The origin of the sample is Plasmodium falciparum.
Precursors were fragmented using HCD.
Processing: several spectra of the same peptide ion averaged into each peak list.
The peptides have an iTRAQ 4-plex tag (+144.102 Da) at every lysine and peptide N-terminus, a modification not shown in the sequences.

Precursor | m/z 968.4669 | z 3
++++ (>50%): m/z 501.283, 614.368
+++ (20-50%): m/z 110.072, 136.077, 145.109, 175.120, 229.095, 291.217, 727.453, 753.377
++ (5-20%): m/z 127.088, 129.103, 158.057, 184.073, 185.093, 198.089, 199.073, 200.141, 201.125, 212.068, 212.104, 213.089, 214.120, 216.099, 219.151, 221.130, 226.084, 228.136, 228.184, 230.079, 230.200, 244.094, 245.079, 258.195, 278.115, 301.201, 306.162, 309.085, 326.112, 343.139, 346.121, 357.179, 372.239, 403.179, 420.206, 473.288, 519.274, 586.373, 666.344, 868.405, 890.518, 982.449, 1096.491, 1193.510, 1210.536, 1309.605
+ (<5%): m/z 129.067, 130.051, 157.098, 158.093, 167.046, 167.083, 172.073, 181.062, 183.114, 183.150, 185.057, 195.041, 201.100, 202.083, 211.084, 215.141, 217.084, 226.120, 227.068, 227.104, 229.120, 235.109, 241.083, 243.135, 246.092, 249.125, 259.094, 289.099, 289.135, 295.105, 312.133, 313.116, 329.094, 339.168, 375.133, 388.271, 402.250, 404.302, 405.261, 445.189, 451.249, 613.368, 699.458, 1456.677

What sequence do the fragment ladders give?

The precursor has m/z 968.4669 and charge 3+, which gives a neutral mass of 2902.379 Da.

We read the y series from the C-terminus, starting from water plus a proton (19.018):
y1 175.120: +156.102 = R
y2 306.162: +131.042 = M
y3 420.206: +114.044 = N
y4 519.274: +99.068 = V
y5 666.344: +147.070 = F
y6 753.377: +87.033 = S
y7 868.405: +115.028 = D
y8 982.449: +114.044 = N
y9 1096.491: +114.042 = N
y10 1210.536: +114.045 = N
y11 1309.605: +99.069 = V
y12 1456.677: +147.072 = F
Subtracting the last y ion from MH+: 1446.71 = residues left unassigned

Reading the b ions from the N-terminus, with a proton (1.007) as the start:
b1 258.195: +257.188 = L/I with the terminal +144.10
b2 372.239: +114.044 = N
b3 501.283: +129.044 = E
b4 614.368: +113.085 = L/I
b5 727.453: +113.085 = L/I
b6 890.518: +163.065 = Y

Joining the ladders at b 890.518 and y 1456.677: 557.20 = residues left unassigned

The steps fix LNELLY[557.20]FVNNNDSFVNMR, where a mass stands for residues that they leave open. L stands for leucine or isoleucine, which have the same mass.

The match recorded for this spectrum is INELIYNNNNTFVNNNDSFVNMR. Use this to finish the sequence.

NNNNT weighs 557.219, for the gap of 557.20.
The peptide's calculated mass is 2902.379 Da.

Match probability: 0.99
Annotated peaks: 614.368: b4, 501.283: b3, 727.453: b5, 136.077: immonium Y, 753.377: y6, 145.109: tag ion, 175.120: y1, 229.095: int NN, 420.206: y3, 1210.536: y10, 586.373: a4, 258.195: b1, 244.094: int NE, 473.288: a3, 519.274: y4, 216.099: int NT, 372.239: b2, 306.162: y2, 1309.605: y11, 403.179: y3-NH3, 357.179: int NEL, 230.079: int ND, 278.115: int YN, 666.344: y5, 890.518: b6, 226.084: int NE-H2O, 982.449: y8, 1193.510: y10-NH3, 1096.491: y9, 868.405: y7, 230.200: a1, 214.120: int VN, 198.089: int NT-H2O, 221.130: int TF-CO, 343.139: int NNN, 246.092: int NM, 202.083: int ND-CO, 699.458: a5, 289.135: y2-NH3, 1456.677: y12, 158.093: y1-NH3, 235.109: int SF, 243.135: int EL, 339.168: int NEL-H2O, 249.125: int TF, 215.141: int EL-CO, 201.100: int NN-CO